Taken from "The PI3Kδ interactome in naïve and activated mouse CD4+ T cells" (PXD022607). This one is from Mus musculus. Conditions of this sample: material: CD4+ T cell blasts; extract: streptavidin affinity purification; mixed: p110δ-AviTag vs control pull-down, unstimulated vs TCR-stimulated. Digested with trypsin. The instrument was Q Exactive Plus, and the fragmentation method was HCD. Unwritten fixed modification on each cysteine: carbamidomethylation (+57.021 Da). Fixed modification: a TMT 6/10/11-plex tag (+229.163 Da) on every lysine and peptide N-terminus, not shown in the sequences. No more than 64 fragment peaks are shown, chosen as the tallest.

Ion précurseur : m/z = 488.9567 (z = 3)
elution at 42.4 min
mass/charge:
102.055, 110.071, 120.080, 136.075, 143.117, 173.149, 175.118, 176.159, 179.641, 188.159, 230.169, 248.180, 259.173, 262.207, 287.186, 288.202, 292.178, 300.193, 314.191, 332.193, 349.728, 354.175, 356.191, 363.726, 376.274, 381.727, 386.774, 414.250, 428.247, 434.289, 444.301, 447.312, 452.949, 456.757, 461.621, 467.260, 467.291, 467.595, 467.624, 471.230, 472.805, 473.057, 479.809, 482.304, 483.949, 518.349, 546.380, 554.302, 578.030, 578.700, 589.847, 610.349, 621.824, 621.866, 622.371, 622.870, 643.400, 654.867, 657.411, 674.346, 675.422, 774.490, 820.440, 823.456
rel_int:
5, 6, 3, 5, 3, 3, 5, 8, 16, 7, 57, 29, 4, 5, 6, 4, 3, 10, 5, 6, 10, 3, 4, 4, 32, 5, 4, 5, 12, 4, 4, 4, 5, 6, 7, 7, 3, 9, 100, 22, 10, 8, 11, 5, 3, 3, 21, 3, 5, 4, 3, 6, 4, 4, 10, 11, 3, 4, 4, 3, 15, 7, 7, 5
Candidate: RGM(+15.99)TVEGLK (prob. 0.90)
Modified residues: oxidation on M3
Error: -3.6 ppm
Intensity explained: 41%
Bond coverage: 4 of 8
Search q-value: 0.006
Observed mass: 1463.848 Da
Peak labels:
376.274	y1
546.380	y3
675.422	y4
774.490	y5
657.411	y4-H2O
674.346	b4-NH3
467.624	precursor-CH4SO(3+)
102.055	imm(E)
230.169	cleaved tag